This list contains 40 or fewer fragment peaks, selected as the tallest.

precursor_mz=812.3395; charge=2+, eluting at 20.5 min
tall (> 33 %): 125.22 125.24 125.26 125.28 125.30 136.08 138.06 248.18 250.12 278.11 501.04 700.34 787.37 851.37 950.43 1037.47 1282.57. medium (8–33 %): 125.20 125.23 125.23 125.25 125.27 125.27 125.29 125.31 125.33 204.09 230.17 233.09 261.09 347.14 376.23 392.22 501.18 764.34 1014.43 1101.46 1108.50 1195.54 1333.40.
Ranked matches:
* NYSSASYSGPSM(ox)GGSR: 90%
PTMs: oxidation on M12
Formula: C65H98N20O27S
Intensity explained: 45%
Cleavages seen: 4 of 15
Observed mass: 1622.664 Da
Stretches of unproven order: N1-Y2, S3-Y7, G9-S11, M12-R16
Marked peaks: 136.08 -> immonium Y, 250.12 -> a2, 261.09 -> b2-NH3, 278.11 -> b2, 347.14 -> b3-H2O, 700.34 -> y8-CH4SO, 764.34 -> y8, 787.37 -> y9-CH4SO, 851.37 -> y9, 950.43 -> y10-CH4SO, 1037.47 -> y11-CH4SO, 1101.46 -> b11, 1108.50 -> y12-CH4SO, 1195.54 -> y13-CH4SO, 1282.57 -> y14-CH4SO

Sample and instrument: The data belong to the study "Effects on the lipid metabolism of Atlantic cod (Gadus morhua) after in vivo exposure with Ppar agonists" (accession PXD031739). Sample species: Gadus morhua. Sample conditions: material: liver. Protease used: trypsin. These are HCD spectra acquired on Q Exactive.